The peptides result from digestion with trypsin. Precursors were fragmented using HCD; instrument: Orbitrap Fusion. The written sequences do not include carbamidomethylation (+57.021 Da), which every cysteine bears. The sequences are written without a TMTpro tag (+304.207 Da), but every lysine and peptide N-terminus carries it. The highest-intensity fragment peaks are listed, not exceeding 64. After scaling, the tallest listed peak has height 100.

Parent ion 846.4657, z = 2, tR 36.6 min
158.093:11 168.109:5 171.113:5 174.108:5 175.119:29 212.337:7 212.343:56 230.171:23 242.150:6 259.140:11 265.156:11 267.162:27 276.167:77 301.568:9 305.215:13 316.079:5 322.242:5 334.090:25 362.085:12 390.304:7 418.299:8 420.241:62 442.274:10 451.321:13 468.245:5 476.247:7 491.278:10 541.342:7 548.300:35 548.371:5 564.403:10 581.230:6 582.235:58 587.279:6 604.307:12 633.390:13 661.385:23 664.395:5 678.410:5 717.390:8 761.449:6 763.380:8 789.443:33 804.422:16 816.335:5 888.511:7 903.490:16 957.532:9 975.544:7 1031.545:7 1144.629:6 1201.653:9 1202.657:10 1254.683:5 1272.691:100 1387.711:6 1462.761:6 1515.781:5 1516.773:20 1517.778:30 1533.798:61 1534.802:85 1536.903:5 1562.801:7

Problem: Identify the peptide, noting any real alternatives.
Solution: DAGLQVSLGAAETR
Estimated confidence: high

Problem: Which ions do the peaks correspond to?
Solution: {"y(1)-NH3+": 158.093, "int. GL": 171.113, "y(1)+": 175.119, "int. LQ": 242.150, "y(2)-NH3+": 259.140, "y(2)+": 276.167, "intact tag": 305.215, "b(1)+": 420.241, "y(4)+": 476.247, "b(2)+": 491.278, "b(3)+": 548.300, "y(6)-NH3+": 587.279, "y(6)+": 604.307, "a(4)+": 633.390, "b(4)+": 661.385, "y(7)+": 717.390, "a(5)+": 761.449, "b(5)+": 789.443, "y(8)+": 804.422, "b(6)+": 888.511, "y(9)+": 903.490, "b(7)-H2O+": 957.532, "b(7)+": 975.544, "y(10)+": 1031.545, "y(11)+": 1144.629, "y(12)+": 1201.653, "y(12)+ isotope": 1202.657, "y(13)-H2O+": 1254.683, "y(13)+": 1272.691}

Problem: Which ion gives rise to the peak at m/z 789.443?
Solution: Assignment for m/z 789.443: b(5)+, i.e. the first 5 residues (DAGLQ), charge 1+.

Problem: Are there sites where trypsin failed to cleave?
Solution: None were missed.

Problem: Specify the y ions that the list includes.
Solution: y1, y2, y4, y6, y7, y8, y9, y10, y11, y12 and y13.

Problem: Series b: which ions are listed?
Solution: b1, b2, b3, b4, b5, b6 and b7.